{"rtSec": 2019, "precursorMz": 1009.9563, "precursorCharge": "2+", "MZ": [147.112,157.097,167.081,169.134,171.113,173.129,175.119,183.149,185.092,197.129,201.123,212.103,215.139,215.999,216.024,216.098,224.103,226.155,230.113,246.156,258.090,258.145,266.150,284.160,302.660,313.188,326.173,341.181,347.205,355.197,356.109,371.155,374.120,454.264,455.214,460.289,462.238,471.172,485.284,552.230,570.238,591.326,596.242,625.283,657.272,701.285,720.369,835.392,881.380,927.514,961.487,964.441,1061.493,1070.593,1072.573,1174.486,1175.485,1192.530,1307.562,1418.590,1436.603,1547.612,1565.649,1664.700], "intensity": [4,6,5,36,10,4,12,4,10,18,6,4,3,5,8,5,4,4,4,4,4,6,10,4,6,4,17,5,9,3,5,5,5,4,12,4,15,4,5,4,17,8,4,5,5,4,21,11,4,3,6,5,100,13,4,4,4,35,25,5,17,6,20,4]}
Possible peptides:
  IGSPVEEDMPEDEMLTAR [almost certain]
Calculated monoisotopic mass: 2017.8973 Da | Organism: Echinococcus multilocularis
Marked peaks:
1061.493	y9
169.134	PV-28 internal
1192.530	y10
1307.562	y11
720.369	y6
1565.649	y13
197.129	PV internal
326.173	PVE internal
570.238	PVEED internal
1436.603	y12
455.214	PVEE internal
175.119	y1
835.392	y7
185.092	SP internal
266.150	SPV-18 internal
171.113	b2
347.205	y3
591.326	y5
157.097	SP-28 internal
258.145	b3
341.181	GSPV internal
1418.590	y12-18
356.109	EED-18 internal
374.120	EED internal
964.441	y8
167.081	SP-18 internal
460.289	y4
246.156	y2
881.380	y15(2+)
471.172	PEDE internal
454.264	b5
701.285	PVEEDM internal
284.160	SPV internal
1664.700	y14
215.139	LT internal
355.197	b4

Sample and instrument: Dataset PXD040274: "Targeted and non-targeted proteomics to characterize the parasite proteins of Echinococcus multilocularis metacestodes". This one is from Echinococcus multilocularis. Vesicle tissue lysed in 8 M urea, reduced, alkylated, short SDS-PAGE, lane cut into five slices, in-gel trypsin digestion; nanoLC C18 40-min gradient on Q Exactive, data-dependent top-10 label-free acquisition. Experimental condition: material: metacestode vesicle tissue; method: nanoLC C18, Q Exactive, data-dependent label-free. Peptides were produced with trypsin as the protease. Fragment ions were generated by HCD.